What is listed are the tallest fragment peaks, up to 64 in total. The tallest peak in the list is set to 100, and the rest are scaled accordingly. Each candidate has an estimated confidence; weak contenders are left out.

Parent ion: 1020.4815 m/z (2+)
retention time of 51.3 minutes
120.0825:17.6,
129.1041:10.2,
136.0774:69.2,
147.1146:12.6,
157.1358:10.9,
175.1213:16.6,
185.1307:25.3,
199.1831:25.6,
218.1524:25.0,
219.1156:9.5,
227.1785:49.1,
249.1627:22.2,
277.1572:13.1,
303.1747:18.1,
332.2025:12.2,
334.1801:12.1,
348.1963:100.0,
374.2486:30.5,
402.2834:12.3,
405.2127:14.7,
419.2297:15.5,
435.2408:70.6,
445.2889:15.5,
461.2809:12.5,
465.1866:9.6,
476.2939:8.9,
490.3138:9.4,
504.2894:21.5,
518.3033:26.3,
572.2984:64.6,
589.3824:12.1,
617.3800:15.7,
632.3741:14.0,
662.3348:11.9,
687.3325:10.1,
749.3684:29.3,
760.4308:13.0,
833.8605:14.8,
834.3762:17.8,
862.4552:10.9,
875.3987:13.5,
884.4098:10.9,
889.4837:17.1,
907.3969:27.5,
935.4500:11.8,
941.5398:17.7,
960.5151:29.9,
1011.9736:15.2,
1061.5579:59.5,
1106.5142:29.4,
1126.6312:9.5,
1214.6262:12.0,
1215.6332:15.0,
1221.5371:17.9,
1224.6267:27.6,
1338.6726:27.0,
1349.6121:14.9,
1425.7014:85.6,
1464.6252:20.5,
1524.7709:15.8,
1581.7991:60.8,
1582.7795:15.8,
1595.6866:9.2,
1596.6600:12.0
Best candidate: ILFAMDQDGNTFDHPYR
Confidence in the match: confident
PTMs: none | Molecular formula: C91H130N24O28S | Calculated monoisotopic mass: 2038.9207 Da | Precursor error: +13.6 ppm | Neutral mass: 2038.948 Da | Stretches of unproven order: G9-N10, T11-F12, P15-Y16
Peak identities:
120.0825:17.6 (F immonium),
129.1041:10.2 (?),
136.0774:69.2 (Y immonium),
147.1146:12.6 (?),
157.1358:10.9 (?),
175.1213:16.6 (y1),
185.1307:25.3 (?),
199.1831:25.6 (a2),
218.1524:25.0 (?),
219.1156:9.5 (?),
227.1785:49.1 (b2),
249.1627:22.2 (?),
277.1572:13.1 (?),
303.1747:18.1 (?),
332.2025:12.2 (internal LFA),
334.1801:12.1 (?),
348.1963:100.0 (?),
374.2486:30.5 (b3),
402.2834:12.3 (?),
405.2127:14.7 (?),
419.2297:15.5 (?),
435.2408:70.6 (y3),
445.2889:15.5 (b4),
461.2809:12.5 (?),
465.1866:9.6 (internal FAMD),
476.2939:8.9 (?),
490.3138:9.4 (?),
504.2894:21.5 (?),
518.3033:26.3 (?),
572.2984:64.6 (y4),
589.3824:12.1 (?),
617.3800:15.7 (?),
632.3741:14.0 (?),
662.3348:11.9 (?),
687.3325:10.1 (y5),
749.3684:29.3 (?),
760.4308:13.0 (?),
833.8605:14.8 (y14++),
834.3762:17.8 (?),
862.4552:10.9 (?),
875.3987:13.5 (?),
884.4098:10.9 (?),
889.4837:17.1 (?),
907.3969:27.5 (y15++),
935.4500:11.8 (y7),
941.5398:17.7 (?),
960.5151:29.9 (?),
1011.9736:15.2 (prec-NH3++),
1061.5579:59.5 (?),
1106.5142:29.4 (y9),
1126.6312:9.5 (?),
1214.6262:12.0 (?),
1215.6332:15.0 (?),
1221.5371:17.9 (y10),
1224.6267:27.6 (?),
1338.6726:27.0 (?),
1349.6121:14.9 (y11),
1425.7014:85.6 (?),
1464.6252:20.5 (y12),
1524.7709:15.8 (?),
1581.7991:60.8 (?),
1582.7795:15.8 (?),
1595.6866:9.2 (y13),
1596.6600:12.0 (?)

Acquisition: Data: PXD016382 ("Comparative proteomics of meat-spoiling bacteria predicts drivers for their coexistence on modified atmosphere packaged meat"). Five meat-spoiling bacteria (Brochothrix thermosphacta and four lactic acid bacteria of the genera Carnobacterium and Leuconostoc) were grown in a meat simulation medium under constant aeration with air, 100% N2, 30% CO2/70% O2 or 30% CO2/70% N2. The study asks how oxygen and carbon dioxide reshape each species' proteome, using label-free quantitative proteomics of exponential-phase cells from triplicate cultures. Sample conditions: material: bacterial cells; medium: meat simulation medium; time: exponential growth phase. The sample was digested using trypsin. Fragmentation by HCD; spectra measured on Q Exactive HF-X.